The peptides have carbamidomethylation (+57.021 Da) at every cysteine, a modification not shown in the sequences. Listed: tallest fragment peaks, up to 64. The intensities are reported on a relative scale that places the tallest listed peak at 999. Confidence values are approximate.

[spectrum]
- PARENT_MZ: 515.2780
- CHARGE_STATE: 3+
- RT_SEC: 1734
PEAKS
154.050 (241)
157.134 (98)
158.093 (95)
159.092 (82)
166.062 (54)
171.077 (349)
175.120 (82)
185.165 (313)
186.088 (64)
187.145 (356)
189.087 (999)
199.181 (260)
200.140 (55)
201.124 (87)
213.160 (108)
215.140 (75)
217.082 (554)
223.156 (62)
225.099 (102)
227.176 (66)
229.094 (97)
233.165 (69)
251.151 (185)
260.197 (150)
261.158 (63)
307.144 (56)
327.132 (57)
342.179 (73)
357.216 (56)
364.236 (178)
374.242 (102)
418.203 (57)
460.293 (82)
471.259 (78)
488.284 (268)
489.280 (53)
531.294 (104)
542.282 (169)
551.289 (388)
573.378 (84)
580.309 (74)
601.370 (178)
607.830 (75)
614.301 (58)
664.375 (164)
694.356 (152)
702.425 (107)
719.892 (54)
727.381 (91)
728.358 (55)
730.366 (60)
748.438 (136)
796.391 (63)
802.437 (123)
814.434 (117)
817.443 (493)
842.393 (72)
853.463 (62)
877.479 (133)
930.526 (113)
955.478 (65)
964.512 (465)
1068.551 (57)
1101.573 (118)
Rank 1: SELLHSEFINNIK (near certain, 99%)
Theoretical neutral mass: 1542.8042 Da | Explained intensity: 56% | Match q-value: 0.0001 | Precursor neutral mass: 1542.812 Da
Identified fragments: y2 at 260.197 | y3 at 374.242 | y4 at 488.284 | y5 at 601.370 | y6 at 748.438 | y7 at 877.479 | y8 at 964.512 | y9 at 1101.573 | y9^2+ at 551.289 | y10^2+ at 607.830 | y11^2+ at 664.375 | b2 at 217.082 | b5 at 580.309 | b7 at 796.391 | y3-17 at 357.216 | y4-17 at 471.259 | y9-18^2+ at 542.282 | y12-18^2+ at 719.892 | a2 at 189.087 | int. LL-28 at 199.181 | int. LH-28 at 223.156 | int. HS at 225.099 | int. LL at 227.176 | int. NN at 229.094 | int. FI-28 at 233.165 | int. LH at 251.151 | int. FI at 261.158 | int. INN at 342.179 | int. LLH at 364.236

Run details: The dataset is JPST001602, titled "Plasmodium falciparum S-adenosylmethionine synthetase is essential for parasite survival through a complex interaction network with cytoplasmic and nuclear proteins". The sample: organism: Plasmodium falciparum; strain: NF54; extract: streptavidin pull-down of biotinylated proteins; method: nanoLC-MS/MS Orbitrap Exploris 480 DDA positive mode. The protease here was trypsin. Fragmentation = HCD.